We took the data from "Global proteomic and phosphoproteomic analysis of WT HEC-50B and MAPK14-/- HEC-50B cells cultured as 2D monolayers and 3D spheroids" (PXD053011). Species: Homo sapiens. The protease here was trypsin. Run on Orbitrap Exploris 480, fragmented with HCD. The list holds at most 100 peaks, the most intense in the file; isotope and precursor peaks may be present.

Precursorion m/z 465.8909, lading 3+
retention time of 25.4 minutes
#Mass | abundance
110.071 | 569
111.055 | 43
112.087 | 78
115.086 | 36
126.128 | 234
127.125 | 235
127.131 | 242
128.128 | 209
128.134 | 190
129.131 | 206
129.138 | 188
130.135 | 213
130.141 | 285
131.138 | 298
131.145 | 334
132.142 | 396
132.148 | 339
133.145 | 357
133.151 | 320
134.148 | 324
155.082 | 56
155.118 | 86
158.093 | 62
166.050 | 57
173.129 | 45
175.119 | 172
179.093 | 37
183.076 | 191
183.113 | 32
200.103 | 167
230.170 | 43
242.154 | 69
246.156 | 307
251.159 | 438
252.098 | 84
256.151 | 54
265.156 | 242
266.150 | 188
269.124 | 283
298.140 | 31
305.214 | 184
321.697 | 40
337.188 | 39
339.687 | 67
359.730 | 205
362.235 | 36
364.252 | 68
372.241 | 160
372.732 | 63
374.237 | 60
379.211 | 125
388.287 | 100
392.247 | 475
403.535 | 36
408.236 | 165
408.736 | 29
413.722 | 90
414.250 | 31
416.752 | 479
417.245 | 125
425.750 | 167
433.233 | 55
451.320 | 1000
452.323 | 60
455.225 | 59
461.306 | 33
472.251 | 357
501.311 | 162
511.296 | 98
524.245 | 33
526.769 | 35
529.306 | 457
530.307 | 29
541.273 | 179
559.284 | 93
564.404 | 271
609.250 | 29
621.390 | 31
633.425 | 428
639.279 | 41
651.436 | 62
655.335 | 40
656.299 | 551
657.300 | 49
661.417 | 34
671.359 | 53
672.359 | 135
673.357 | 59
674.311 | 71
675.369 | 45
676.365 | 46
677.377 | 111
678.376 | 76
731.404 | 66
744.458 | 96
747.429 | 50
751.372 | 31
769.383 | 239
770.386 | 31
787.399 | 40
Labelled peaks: immonium H (110.071); immonium R-NH3 (112.087); reporter ion (126.128); reporter ion (127.125); reporter ion (127.131); reporter ion (128.128); reporter ion (128.134); reporter ion (129.131); reporter ion (129.138); reporter ion (130.135); reporter ion (130.141); reporter ion (131.138); reporter ion (131.145); reporter ion (132.142); reporter ion (132.148); reporter ion (133.145); reporter ion (133.151); reporter ion (134.148); y1-NH3 (158.093); y1 (175.119); y2 (246.156); y6 3+ (252.098); b2-H2O 2+ (256.151); b2 2+ (265.156); int. PEA (298.140); whole tag (305.214); b3 2+ (321.697); a1 (364.252); b4 2+ (379.211); b1 (392.247); b5-H3PO4 2+ (413.722); prec-H3PO4 3+ (433.233); y4-NH3 (455.225); y4 (472.251); a2 (501.311); b2-H2O (511.296); b7-H3PO4 2+ (526.769); b2 (529.306); b2 isotope (530.307); y5-H3PO4 (541.273); y6-H3PO4 (656.299); y6-H3PO4 isotope (657.300); y7-H3PO4 (769.383); y7-H3PO4 isotope (770.386)
Putative peptide: [TMTpro]-SHLDS[Phospho]PEAR, 0.99
Mods: a TMTpro tag on the N-terminus and phosphorylation on S5 | Molecular formula: C49[13C]7H92N15[15N]2O22P | Monoisotopic mass: 1394.6516 Da | Explained intensity: 58% | Bond coverage: 7 of 8 | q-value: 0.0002